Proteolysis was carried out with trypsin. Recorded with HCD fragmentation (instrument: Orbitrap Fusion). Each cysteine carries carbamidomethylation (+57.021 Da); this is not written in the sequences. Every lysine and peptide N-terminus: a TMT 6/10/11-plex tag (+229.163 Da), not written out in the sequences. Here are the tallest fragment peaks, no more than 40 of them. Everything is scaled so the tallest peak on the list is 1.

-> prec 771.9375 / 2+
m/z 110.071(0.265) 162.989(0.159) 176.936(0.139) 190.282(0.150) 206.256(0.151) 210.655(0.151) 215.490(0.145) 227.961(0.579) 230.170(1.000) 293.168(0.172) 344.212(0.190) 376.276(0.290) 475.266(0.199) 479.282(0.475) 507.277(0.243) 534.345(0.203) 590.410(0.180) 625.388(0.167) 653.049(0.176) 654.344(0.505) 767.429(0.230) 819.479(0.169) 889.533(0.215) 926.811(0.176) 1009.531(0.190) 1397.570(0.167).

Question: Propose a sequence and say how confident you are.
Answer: NYFLNQSAK
Conf.: 99%
Competing matches: -

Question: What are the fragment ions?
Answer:
mz,ion
376.28,y1
534.35,y3
889.53,y6
344.21,b1
507.28,b2
654.34,b3
767.43,b4
1009.53,b6
479.28,a2
230.17,tag ion

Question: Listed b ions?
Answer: b1, b2, b3, b4 and b6.